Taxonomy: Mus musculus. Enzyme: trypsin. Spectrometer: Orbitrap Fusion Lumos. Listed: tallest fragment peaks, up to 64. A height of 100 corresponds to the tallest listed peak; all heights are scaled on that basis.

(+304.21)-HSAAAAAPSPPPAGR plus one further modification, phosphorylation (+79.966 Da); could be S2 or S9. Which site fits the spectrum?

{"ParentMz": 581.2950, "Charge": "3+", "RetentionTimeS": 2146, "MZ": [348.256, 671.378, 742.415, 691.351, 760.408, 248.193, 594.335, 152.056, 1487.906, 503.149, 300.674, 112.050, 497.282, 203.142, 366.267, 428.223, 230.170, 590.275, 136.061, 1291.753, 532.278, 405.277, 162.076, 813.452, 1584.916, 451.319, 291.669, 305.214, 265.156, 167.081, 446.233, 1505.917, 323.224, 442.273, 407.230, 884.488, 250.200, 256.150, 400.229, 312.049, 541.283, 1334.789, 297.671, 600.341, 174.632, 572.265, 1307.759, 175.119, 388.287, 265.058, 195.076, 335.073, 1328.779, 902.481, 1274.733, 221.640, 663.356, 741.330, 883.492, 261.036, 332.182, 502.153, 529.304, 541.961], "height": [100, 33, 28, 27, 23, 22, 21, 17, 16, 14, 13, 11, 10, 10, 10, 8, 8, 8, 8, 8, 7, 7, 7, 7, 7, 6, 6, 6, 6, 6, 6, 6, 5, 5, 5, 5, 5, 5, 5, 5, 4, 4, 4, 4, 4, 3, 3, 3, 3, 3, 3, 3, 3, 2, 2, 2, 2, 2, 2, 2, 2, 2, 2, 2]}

The modification is on S9: (+304.21)-HSAAAAAPS(+79.97)PPPAGR. S9 accounts for b3++ at 300.674, b5+ at 742.415 and b6+ at 813.452, which S2 cannot do.

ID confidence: 0.99
Ions assigned: y1+ 175.119; y4+ 400.229; y5+ 497.282; y6+ 594.335; y6++ 297.671; b1+ 442.273; b1++ 221.640; b2+ 529.304; b2++ 265.156; b3+ 600.341; b3++ 300.674; b4+ 671.378; b5+ 742.415; b6+ 813.452; b6++ 407.230; b7+ 884.488; y7-H3PO4+ 663.356; y7-H3PO4++ 332.182; y8-H3PO4+ 760.408; y10-H3PO4+ 902.481; b2-H2O++ 256.150; b3-H2O++ 291.669; cleaved tag 305.214